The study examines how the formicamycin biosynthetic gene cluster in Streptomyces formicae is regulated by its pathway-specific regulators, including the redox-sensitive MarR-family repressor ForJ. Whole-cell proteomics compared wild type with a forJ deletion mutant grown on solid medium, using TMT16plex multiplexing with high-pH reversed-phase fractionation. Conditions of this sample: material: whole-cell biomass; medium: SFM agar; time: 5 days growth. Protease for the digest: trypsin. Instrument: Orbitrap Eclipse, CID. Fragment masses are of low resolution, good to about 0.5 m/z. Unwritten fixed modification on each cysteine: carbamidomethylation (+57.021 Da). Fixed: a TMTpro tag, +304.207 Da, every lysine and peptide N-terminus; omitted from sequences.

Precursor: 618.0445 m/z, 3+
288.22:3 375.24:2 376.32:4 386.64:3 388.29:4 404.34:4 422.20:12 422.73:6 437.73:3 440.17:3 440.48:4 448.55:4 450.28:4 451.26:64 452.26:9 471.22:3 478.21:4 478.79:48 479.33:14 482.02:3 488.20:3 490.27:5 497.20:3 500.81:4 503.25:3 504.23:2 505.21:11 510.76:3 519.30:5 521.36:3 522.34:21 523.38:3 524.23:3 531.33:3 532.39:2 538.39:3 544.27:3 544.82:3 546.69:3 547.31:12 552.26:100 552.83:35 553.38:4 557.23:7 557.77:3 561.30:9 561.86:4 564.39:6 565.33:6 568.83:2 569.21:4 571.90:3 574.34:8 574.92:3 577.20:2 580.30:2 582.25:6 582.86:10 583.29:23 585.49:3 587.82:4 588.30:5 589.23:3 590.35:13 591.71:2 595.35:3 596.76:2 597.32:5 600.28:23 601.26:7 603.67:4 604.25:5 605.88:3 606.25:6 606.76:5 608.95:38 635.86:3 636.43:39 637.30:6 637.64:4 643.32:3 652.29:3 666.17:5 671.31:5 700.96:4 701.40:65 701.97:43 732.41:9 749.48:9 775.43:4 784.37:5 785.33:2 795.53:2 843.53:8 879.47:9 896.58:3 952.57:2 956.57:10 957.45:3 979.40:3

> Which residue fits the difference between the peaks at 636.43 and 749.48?
A difference of 113.05 is observed; it matches leucine or isoleucine (L/I), residue mass 113.08.

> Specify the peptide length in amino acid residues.
Length: 12 residues.

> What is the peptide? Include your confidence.
VAPAEAIFLNAK, probability 0.99

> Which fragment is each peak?
m/z 376.32: a1
m/z 404.34: b1
m/z 422.20: b6^2+
m/z 451.26: y1
m/z 452.26: y1 isotope
m/z 478.79: b7^2+
m/z 522.34: y2
m/z 523.38: y2 isotope
m/z 552.26: b8^2+
m/z 608.95: b9^2+
m/z 636.43: y3
m/z 637.30: y3 isotope
m/z 643.32: b4
m/z 701.40: b11^2+
m/z 732.41: y4-NH3
m/z 749.48: y4
m/z 843.53: b6
m/z 879.47: y5-NH3
m/z 896.58: y5
m/z 956.57: b7
m/z 957.45: b7 isotope

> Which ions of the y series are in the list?
y1, y2, y3, y4 and y5.

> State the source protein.
Ribosome-binding ATPase YchF (ychF, A0ABY3WKI1), residues 227 to 238.

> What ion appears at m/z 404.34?
Identity of m/z 404.34: b1 - the first residue (V), charge 1+.